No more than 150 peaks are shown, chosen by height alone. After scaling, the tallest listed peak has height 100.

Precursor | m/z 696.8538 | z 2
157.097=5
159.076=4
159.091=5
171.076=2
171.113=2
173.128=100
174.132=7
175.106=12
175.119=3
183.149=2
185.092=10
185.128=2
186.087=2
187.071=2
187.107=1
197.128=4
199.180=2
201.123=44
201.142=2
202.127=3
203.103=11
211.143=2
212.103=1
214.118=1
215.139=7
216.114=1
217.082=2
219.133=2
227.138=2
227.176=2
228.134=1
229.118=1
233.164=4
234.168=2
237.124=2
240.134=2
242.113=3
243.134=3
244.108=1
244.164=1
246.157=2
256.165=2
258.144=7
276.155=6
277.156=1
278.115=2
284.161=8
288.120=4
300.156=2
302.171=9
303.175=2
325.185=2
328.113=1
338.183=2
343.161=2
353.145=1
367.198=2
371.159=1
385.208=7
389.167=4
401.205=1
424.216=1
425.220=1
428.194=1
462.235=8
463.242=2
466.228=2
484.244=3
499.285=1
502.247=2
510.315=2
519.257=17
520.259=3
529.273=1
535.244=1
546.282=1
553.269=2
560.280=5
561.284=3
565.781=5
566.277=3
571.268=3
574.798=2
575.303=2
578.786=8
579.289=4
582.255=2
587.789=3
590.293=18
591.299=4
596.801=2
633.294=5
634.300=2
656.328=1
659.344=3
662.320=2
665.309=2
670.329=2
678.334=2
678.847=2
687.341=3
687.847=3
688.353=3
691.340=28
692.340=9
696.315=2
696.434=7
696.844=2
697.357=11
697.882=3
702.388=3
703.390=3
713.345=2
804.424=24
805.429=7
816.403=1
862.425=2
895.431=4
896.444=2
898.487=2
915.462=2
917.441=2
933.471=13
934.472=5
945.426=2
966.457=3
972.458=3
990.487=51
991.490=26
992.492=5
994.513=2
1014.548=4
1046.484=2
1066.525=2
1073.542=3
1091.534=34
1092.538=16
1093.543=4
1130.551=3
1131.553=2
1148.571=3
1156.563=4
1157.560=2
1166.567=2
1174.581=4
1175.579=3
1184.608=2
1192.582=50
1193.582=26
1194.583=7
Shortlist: no peptide assigned
Measured neutral mass: 1391.693 Da

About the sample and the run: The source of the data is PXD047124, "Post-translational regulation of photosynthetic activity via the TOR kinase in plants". The material is from Nicotiana benthamiana. The sample: material: leaf; treatment: biotin labelling; time: 30 min; extract: streptavidin enrichment of biotinylated proteins. Digestion was done with trypsin. Precursors were fragmented using HCD; instrument: Q Exactive.